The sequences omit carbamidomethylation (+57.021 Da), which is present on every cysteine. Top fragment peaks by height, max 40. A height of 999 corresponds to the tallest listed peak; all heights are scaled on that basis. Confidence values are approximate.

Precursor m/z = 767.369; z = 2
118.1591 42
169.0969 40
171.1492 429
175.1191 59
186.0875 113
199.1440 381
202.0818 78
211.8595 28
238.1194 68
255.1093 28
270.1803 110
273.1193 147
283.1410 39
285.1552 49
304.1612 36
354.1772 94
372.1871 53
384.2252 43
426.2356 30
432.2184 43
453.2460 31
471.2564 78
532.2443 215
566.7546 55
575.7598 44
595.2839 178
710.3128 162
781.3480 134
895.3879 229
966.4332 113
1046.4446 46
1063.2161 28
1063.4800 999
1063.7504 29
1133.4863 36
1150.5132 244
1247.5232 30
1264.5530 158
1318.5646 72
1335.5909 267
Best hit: VVANSPANADYQER [very strong, 99%]
Monoisotopic mass: 1532.7219 Da | Matched intensity: 96% | Bonds covered: 12 of 13 | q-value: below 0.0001
Marked peaks:
118.1591 42 n/a
169.0969 40 internal-PA
171.1492 429 a2
175.1191 59 y1
186.0875 113 internal-AN
199.1440 381 b2
202.0818 78 internal-NS
211.8595 28 n/a
238.1194 68 n/a
255.1093 28 internal-ANS-H2O
270.1803 110 b3
273.1193 147 internal-ANS
283.1410 39 internal-PAN
285.1552 49 internal-VAN
304.1612 36 y2
354.1772 94 internal-PANA
372.1871 53 internal-VANS
384.2252 43 b4
426.2356 30 n/a
432.2184 43 y3
453.2460 31 b5-H2O
471.2564 78 b5
532.2443 215 y9++
566.7546 55 y10-H2O++
575.7598 44 y10++
595.2839 178 y4
710.3128 162 y5
781.3480 134 y6
895.3879 229 y7
966.4332 113 y8
1046.4446 46 y9-NH3
1063.2161 28 n/a
1063.4800 999 y9
1063.7504 29 n/a
1133.4863 36 y10-NH3
1150.5132 244 y10
1247.5232 30 y11-NH3
1264.5530 158 y11
1318.5646 72 y12-NH3
1335.5909 267 y12

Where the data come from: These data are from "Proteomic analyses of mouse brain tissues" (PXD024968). The sample was obtained from Mus musculus. The protease here was trypsin. Spectra from Q Exactive HF, fragmentation method HCD.